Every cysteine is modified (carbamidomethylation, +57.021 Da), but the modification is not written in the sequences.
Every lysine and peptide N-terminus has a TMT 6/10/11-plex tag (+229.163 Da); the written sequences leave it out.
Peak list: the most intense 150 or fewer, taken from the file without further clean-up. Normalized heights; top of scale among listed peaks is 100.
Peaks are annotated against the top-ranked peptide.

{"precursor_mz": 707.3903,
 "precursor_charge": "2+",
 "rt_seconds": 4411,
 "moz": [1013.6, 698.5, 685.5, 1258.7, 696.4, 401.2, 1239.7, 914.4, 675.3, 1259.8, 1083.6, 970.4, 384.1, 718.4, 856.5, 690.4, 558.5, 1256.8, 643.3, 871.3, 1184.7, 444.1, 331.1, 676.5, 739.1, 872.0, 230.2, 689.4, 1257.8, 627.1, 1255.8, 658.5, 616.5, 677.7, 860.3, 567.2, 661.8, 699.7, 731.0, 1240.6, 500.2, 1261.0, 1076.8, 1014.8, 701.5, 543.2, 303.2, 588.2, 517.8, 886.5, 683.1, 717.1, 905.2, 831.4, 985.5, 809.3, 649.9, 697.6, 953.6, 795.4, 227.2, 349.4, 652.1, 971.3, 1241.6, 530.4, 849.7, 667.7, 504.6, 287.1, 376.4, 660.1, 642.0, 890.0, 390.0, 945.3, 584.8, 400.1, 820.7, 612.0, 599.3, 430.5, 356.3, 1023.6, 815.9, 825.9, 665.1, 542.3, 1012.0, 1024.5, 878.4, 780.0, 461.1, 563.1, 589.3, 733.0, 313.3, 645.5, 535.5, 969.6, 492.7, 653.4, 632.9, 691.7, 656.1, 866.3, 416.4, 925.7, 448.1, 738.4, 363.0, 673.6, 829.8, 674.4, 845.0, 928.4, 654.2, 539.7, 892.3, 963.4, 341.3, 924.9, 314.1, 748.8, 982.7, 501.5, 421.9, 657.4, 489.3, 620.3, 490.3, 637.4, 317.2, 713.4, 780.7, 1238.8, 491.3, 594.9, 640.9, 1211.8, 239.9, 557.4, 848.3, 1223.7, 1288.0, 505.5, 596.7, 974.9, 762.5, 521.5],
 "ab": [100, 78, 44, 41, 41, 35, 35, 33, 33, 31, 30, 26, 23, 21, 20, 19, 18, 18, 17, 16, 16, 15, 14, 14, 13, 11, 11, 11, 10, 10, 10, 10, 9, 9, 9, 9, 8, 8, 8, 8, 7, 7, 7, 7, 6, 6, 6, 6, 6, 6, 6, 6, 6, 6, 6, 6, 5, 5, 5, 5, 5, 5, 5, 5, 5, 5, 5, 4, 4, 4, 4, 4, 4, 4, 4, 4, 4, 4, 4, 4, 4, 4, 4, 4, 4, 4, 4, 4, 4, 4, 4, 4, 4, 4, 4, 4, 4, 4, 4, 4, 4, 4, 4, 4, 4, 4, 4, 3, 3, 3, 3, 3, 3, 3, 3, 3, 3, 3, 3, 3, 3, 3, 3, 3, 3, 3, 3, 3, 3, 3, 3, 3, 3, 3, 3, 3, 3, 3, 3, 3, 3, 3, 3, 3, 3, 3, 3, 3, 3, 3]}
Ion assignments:
| m/z | ion |
|---|---|
| 401.2 | y3 +PER |
| 599.3 | y5 +VV |
| 696.4 | y6 +P |
| 856.5 | y7 +C |
| 970.4 | y8 +N |
| 1083.6 | y9 +L |
| 331.1 | b1 +T |
| 444.1 | b2 +L |
| 558.5 | b3 +N |
| 718.4 | b4 +C |
| 914.4 | b6 +PV |
| 1013.6 | b7 +V |
| 1239.7 | b9 +PE |
| 384.1 | y3-NH3 |
| 303.2 | a1 |
| 416.4 | a2 |
| 530.4 | a3 |
| 690.4 | a4 |
| 698.5 | precursor-H2O^2 |
| 697.6 | y6 M+1 |
| 971.3 | y8 M+1 |
| 1014.8 | b7 M+1 |
| 1240.6 | b9 M+1 |
Peptide call: TLNCPVVPER
Probability correct: 0.99
Mass error: +0.8 ppm; Share of listed intensity explained: 41%; Bond coverage: 8 of 9; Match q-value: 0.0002; Order taken from the database: P8-E9

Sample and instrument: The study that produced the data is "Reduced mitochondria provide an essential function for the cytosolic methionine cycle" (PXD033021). Sample organism: Paratrimastix pyriformis. The sample: material: cells; tmt channels: differential centrifugation subcellular fractions (LOPIT). The proteins had been digested by trypsin. Note that the data were acquired on Orbitrap Fusion with CID fragmentation. Fragments were measured at unit resolution, so match them within 0.5 m/z.